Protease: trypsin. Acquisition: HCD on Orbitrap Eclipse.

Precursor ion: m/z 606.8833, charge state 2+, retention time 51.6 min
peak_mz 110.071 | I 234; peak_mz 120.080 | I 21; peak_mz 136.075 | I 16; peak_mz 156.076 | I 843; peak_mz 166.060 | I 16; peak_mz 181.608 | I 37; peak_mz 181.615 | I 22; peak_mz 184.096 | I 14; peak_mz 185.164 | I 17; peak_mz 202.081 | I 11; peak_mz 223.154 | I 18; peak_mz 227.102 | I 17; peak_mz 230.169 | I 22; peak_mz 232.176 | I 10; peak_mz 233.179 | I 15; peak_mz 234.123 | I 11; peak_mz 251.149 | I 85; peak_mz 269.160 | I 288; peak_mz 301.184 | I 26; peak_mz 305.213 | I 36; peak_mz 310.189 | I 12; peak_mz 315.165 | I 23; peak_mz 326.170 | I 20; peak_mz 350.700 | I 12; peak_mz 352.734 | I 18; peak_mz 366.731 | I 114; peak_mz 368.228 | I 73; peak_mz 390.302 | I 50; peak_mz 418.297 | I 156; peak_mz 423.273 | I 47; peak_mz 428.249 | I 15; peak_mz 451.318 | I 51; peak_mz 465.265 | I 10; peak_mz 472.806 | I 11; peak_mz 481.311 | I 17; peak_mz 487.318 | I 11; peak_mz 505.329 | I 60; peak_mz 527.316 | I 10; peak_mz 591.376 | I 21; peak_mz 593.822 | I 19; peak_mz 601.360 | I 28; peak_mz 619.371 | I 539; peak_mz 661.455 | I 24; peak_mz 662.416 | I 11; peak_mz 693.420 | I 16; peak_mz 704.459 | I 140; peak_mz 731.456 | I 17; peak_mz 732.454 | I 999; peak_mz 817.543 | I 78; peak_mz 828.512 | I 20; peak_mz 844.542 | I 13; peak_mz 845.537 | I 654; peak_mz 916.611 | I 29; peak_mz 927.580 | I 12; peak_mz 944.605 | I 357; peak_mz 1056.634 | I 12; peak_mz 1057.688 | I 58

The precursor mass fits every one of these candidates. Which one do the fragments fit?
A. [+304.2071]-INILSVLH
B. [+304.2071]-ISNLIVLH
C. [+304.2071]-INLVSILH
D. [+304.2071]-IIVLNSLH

Which one? B, [+304.2071]-ISNLIVLH. How many b and y ions does each candidate match? 7 for A, 11 for B, 5 for C and 5 for D.

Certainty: 95%
Next best: [+304.2071]-ISNLLVLH (5%)
Ion assignments (top candidate):
110.07: H immonium
156.08: y1
202.08: internal SN
251.15: y2-H2O
269.16: y2
305.21: cleaved tag
315.17: internal SNL
368.23: y3
390.30: a1
418.30: b1
428.25: internal SNLI
481.31: y4
487.32: b2-H2O
505.33: b2
591.38: a3
601.36: b3-H2O
619.37: b3
704.46: a4
732.45: b4
817.54: a5
828.51: b5-NH3
845.54: b5
916.61: a6
927.58: b6-NH3
944.61: b6
1057.69: b7